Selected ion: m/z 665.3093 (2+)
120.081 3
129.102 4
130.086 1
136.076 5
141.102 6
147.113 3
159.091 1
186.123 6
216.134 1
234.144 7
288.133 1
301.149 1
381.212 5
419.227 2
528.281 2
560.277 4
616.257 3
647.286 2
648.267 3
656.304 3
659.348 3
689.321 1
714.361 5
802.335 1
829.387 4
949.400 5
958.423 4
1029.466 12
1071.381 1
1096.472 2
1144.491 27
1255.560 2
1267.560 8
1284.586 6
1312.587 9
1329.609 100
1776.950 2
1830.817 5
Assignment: K[+57.0215]DAEDWFFSK, 45%; else [+57.0215]-KDAEDWFFSK, 40%
Precursor neutral mass: 1328.604 Da
Peak labels, assuming the first:
y1: 147.113
y2: 234.144
y3: 381.212
y4: 528.281
y5: 714.361
y6: 829.387
y7: 958.423
y8: 1029.466
y9: 1144.491
b2: 301.149
b5: 616.257
b6: 802.335
b7: 949.400
b8: 1096.472
y1-H2O: 129.102
y1-NH3: 130.086
y2-H2O: 216.134
p-H2O^2: 656.304
p: 1329.609
imm(F): 120.081
imm(W): 159.091

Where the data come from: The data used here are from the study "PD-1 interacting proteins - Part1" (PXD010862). Organism of origin: Mus musculus. Sample conditions: material: CD4+ effector T cells; extract: Strep-Tactin affinity purification of PD-1 complexes. The protease here was trypsin. Data acquired on Orbitrap Fusion Lumos. The peak lists were processed by MaxQuant, which moves fragments of known charge to their 1+ m/z.